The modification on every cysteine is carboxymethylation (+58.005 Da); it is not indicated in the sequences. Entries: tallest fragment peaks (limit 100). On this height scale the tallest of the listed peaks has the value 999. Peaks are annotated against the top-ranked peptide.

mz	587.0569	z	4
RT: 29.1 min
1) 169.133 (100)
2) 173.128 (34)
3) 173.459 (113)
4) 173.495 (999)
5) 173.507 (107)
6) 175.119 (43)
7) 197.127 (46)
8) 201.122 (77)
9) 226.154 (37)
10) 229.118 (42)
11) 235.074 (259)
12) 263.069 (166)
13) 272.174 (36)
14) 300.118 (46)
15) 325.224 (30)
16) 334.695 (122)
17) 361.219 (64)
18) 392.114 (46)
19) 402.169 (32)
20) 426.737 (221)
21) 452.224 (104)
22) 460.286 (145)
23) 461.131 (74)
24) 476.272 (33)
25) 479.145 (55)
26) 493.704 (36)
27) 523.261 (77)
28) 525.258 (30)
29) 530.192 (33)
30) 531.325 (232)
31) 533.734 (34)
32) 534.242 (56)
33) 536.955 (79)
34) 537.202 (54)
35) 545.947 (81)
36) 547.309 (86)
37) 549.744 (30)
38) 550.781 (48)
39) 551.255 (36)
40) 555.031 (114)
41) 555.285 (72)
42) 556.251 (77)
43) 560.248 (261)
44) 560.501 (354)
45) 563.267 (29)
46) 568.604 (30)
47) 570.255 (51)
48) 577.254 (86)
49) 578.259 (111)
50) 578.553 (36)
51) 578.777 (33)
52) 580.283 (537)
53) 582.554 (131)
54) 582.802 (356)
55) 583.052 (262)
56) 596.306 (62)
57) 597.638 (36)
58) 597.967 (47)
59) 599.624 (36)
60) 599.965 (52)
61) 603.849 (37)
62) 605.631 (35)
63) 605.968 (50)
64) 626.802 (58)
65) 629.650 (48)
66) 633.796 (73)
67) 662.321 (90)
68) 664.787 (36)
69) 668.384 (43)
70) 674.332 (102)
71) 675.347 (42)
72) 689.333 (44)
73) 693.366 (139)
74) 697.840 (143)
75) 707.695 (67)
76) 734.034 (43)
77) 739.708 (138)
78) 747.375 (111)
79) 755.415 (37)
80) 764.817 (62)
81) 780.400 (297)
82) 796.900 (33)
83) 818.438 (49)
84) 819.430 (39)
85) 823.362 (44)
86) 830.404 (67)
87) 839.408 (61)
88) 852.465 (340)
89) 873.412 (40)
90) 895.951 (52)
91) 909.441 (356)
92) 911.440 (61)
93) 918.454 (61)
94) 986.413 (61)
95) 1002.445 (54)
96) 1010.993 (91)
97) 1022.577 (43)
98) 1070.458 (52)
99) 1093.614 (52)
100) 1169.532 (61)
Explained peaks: 175.12: y1 +R; 361.22: y3 +VS; 460.29: y4 +V; 531.33: y5 +A; 668.38: y6 +H; 334.70: y6^2; 755.42: y7 +S; 852.47: y8 +P; 426.74: y8^2; 476.27: y9^2 +V; 1022.58: y10 +A; 1093.61: y11 +A; 547.31: y11^2; 603.85: y12^2 +L; 895.95: y17^2; 597.64: y17^3; 1010.99: y19^2 +TE; 674.33: y19^3; 739.71: y21^3 +PV; 555.03: y21^4; 226.15: b2 +KP; 325.22: b3 +V; 1002.45: b9; 570.26: b10^2 +H; 626.80: b11^2 +L; 662.32: b12^2 +A; 697.84: b13^2 +A; 747.38: b14^2 +V; 839.41: b16^2 +PS; 605.63: b17^3 +H; 689.33: b13-NH3^2; 830.40: b16-H2O^2; 582.55: precursor-H2O^4; 582.80: precursor-NH3^4; 555.29: y21^4+i; 583.05: precursor-NH3^4+i; 597.97: y17^3+i; 605.97: b17^3+i
Putative peptide: KPVTEAQSCHLAAVPSHAVVSR [near certain, 99%]
Mods: only the fixed ones | Monoisotopic mass: 2344.1958 Da | Mass error: +1.2 ppm | Explained intensity: 37% | Cleavages seen: 16 of 21 | Precursor neutral mass: 2344.198 Da | Order not fixed by the main ion series: T4-E5, A6-C9, V20-S21

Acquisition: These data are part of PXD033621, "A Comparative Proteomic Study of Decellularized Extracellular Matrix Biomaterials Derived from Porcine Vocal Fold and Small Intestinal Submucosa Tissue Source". Sample organism: Sus scrofa. Sample conditions: material: vocal fold; treatment: native (not decellularized). The digesting enzyme was trypsin. Data acquired on Orbitrap Fusion.